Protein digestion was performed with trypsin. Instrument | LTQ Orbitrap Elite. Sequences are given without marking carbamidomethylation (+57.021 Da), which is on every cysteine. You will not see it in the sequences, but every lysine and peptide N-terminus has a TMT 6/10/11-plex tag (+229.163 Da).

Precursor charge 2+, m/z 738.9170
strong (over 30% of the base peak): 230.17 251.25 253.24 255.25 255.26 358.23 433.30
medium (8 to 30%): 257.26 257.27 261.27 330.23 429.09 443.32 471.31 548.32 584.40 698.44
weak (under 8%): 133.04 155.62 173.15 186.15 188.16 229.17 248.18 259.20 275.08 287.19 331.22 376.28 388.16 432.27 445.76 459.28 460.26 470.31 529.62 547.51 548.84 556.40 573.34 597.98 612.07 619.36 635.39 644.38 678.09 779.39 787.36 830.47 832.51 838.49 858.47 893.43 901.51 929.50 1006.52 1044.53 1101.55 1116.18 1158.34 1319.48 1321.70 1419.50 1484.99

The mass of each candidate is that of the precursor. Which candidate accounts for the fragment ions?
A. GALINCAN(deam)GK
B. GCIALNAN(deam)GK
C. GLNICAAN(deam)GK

The answer is GALINCAN(deam)GK, option A. Matched ions (b and y): 16 for A, 9 for B and 9 for C.

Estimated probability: 0.99
Peak annotations:
376.28,y1+
433.30,y2+
548.32,y3+
619.36,y4+
779.39,y5+
893.43,y6+
1006.52,y7+
287.19,b1+
358.23,b2+
471.31,b3+
584.40,b4+
698.44,b5+
858.47,b6+
929.50,b7+
1044.53,b8+
1101.55,b9+
259.20,a1+
330.23,a2+
443.32,a3+
556.40,a4+
830.47,a6+
901.51,a7+
388.16,INC internal
133.04,Imm-C(cam)
230.17,cleaved tag